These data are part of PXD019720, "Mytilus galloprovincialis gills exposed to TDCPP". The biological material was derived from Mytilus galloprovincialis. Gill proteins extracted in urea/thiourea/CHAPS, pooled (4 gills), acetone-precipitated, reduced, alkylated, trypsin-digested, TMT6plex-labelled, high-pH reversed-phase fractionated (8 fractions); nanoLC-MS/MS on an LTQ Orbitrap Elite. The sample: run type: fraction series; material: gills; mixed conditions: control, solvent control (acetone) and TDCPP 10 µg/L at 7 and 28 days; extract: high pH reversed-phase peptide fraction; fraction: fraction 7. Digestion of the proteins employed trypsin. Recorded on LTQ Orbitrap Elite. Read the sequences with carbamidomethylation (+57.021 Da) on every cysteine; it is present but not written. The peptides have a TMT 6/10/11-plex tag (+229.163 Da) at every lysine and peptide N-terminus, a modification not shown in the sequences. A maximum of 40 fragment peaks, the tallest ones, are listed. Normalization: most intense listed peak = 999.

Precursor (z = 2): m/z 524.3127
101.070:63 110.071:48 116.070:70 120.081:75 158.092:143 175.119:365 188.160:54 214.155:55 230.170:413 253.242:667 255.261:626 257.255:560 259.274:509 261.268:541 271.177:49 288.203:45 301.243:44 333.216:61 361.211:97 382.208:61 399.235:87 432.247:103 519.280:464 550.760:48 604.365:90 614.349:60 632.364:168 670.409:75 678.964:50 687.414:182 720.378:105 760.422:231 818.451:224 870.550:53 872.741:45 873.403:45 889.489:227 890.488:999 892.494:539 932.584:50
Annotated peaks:
- imm(Q), 101.070
- y1-NH3, 158.092
- y1, 175.119
- tag ion, 230.170
- y2-NH3, 271.177
- y2, 288.203
- a1, 333.216
- b1, 361.211
- y3-NH3, 399.235
- b2, 432.247
- b3, 519.280
- a4, 604.365
- b4-H2O, 614.349
- b4, 632.364
- y6, 687.414
- b5, 760.422
Assignment: MASIQLR - secure, 99%
Modified residues: only the fixed ones
Bonds covered: 6 of 6
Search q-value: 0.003
Source protein: Tektin (MGAL_10B089700, A0A8B6FPY5)
Species: Mytilus galloprovincialis
Neutral mass: 1046.611 Da